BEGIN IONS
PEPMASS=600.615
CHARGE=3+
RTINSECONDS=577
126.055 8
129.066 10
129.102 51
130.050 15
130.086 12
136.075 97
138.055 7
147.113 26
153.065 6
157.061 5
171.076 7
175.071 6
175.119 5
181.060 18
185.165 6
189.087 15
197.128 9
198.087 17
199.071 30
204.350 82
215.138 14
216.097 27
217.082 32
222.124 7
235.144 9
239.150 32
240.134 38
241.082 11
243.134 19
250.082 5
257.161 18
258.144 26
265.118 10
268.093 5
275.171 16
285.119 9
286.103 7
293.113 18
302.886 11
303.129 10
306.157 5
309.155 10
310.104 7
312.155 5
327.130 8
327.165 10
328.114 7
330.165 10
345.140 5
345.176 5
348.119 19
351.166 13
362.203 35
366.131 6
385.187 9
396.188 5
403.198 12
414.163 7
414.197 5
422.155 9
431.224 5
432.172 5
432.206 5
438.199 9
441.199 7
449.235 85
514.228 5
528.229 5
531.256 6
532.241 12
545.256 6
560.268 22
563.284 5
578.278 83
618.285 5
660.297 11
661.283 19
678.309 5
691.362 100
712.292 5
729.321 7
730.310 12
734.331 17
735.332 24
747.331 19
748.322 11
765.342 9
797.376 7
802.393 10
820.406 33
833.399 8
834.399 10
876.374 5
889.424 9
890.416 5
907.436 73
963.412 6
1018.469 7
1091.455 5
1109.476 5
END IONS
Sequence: QKYEESQSELESSQK, 99%
Modified residues: none | Intensity explained: 72% | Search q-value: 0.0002 | Neutral mass: 1798.823 Da
Annotation: {"y(1)": 147.113, "y(2)": 275.171, "y(3)": 362.203, "y(4)": 449.235, "y(5)": 578.278, "y(6)": 691.362, "y(7)": 820.406, "y(8)": 907.436, "b(2)": 257.161, "b(5)": 678.309, "b(6)": 765.342, "b(9)": 1109.476, "y(1)-H2O": 129.102, "y(1)-NH3": 130.086, "y(2)-NH3": 258.144, "y(3)-NH3": 345.176, "y(4)-H2O": 431.224, "y(4)-NH3": 432.206, "y(5)-H2O": 560.268, "y(7)-H2O": 802.393, "y(8)-H2O": 889.424, "y(8)-NH3": 890.416, "y(9)-NH3": 1018.469, "b(2)-H2O": 239.150, "b(2)-NH3": 240.134, "b(3)-NH3": 403.198, "b(4)-H2O": 531.256, "b(4)-NH3": 532.241, "b(5)-H2O": 660.297, "b(5)-NH3": 661.283, "b(6)-H2O": 747.331, "b(7)-NH3": 876.374, "b(7)-H2O++": 438.199, "b(8)-NH3": 963.412, "b(9)-H2O": 1091.455, "int. SS-H2O": 157.061, "int. SS": 175.071, "int. ES-CO": 189.087, "int. SQ-H2O": 198.087, "int. ES-H2O": 199.071, "int. EL-CO": 215.138, "int. SQ": 216.097, "int. ES": 217.082, "int. EL": 243.134, "int. YE-CO": 265.118, "int. SQS-H2O": 285.119, "int. YE": 293.113, "int. SQS": 303.129, "int. SEL-H2O": 312.155, "int. ESQ-H2O": 327.130, "int. SEL": 330.165, "int. ESQ": 345.140, "int. YEE": 422.155, "int. ESQS": 432.172, "immonium Y": 136.075}

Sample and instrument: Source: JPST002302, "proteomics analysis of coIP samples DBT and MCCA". Organism(s): Mus musculus. Conditions of this sample: genotype: wild type; treatment: IgG control pull-down. Proteins were digested with trypsin. Acquisition: HCD on Q Exactive.